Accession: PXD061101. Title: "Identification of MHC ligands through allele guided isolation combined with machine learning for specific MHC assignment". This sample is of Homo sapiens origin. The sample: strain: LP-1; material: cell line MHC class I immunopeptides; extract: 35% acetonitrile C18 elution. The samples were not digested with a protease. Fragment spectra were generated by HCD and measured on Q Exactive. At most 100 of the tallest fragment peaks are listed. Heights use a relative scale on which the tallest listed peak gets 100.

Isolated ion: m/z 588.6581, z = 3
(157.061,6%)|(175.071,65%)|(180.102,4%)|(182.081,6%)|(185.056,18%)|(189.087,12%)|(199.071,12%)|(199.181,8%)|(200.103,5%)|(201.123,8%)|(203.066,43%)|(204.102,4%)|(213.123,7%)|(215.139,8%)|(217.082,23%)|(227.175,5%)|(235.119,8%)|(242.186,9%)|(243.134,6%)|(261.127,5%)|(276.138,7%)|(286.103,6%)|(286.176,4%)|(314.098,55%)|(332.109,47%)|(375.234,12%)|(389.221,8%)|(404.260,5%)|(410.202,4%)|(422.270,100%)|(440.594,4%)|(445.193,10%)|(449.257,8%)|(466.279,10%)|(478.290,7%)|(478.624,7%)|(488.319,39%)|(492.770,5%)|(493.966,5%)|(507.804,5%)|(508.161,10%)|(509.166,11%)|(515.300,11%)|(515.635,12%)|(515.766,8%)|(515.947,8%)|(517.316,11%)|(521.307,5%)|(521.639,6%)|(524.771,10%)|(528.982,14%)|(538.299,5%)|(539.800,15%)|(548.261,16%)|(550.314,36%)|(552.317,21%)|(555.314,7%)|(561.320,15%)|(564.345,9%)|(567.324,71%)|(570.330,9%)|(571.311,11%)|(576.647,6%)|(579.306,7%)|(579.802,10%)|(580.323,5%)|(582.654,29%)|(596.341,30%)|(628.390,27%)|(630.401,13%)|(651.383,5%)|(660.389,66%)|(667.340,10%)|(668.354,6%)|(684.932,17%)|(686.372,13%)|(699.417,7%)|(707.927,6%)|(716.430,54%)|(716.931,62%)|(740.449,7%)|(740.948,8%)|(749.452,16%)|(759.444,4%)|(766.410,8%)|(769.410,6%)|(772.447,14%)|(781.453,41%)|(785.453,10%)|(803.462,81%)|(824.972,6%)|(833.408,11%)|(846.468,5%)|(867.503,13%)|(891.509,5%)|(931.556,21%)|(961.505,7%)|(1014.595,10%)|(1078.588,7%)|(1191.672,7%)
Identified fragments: 803.462: y7; 567.324: precursor-CH4SO³⁺; 660.389: y11²⁺; 175.071: a2; 716.931: y12²⁺; 314.098: b3-H2O; 716.430: y6; 332.109: b3; 203.066: b2; 781.453: y13²⁺; 488.319: y4; 550.314: y14³⁺; 596.341: y10²⁺; 582.654: precursor-H2O³⁺; 628.390: y11-CH4SO²⁺; 217.082: int. SE; 931.556: y8; 185.056: b2-H2O; 684.932: y12-CH4SO²⁺; 749.452: y13-CH4SO²⁺; 539.800: y9²⁺; 772.447: y13-H2O²⁺; 686.372: b6; 199.071: int. SE-H2O; 189.087: int. SE-CO; 375.234: y3; 517.316: int. KIM(ox)K; 833.408: b7; 445.193: b4; 466.279: y8²⁺; 785.453: y7-H2O; 524.771: b9²⁺; 1014.595: y9-CH4SO; 242.186: int. IK; 564.345: y10-CH4SO²⁺; 201.123: y2-H2O; 215.139: int. EI-CO; 389.221: int. KIM(ox); 515.766: b9-H2O²⁺; 478.624: y12³⁺ iso1; 961.505: b8; 1078.588: y9; 478.290: y12³⁺; 276.138: int. M(ox)K; 1191.672: y10; 243.134: int. EI; 521.639: y13³⁺ iso1; 824.972: y14²⁺; 769.410: b7-CH4SO; 707.927: y12-H2O²⁺; 521.307: y13³⁺; 261.127: int. IM(ox); 651.383: y11-H2O²⁺; 507.804: y9-CH4SO²⁺
Candidates:
1. DSEIKIM(ox)KSEVLRVT [99%]
Modifications: oxidation on M7
Share of listed intensity explained: 71%
Organism: Homo sapiens